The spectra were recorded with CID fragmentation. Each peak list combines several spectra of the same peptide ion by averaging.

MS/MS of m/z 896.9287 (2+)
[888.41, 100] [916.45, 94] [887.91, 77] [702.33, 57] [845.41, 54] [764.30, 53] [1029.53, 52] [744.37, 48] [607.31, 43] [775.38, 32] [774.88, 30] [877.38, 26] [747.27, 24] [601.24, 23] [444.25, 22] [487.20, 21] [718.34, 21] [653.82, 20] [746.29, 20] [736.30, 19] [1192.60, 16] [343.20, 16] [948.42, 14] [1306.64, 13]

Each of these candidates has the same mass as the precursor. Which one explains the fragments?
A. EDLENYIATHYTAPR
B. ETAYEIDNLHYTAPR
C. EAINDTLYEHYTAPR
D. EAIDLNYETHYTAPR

Option A: EDLENYIATHYTAPR.

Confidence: 0.99
Peak assignments: parent-17^2 = 888.41, y8 = 916.45, parent-18^2 = 887.91, y7 = 845.41, b6 = 764.30, y9 = 1029.53, y6 = 744.37, y5 = 607.31, y13^2 13C = 775.38, y13^2 = 774.88, b7 = 877.38, b6-17 = 747.27, b5 = 601.24, y4 = 444.25, b4 = 487.20, y12^2 = 718.34, y11^2 = 653.82, b6-18 = 746.29, a6 = 736.30, y10 = 1192.60, y3 = 343.20, b8 = 948.42, y11 = 1306.64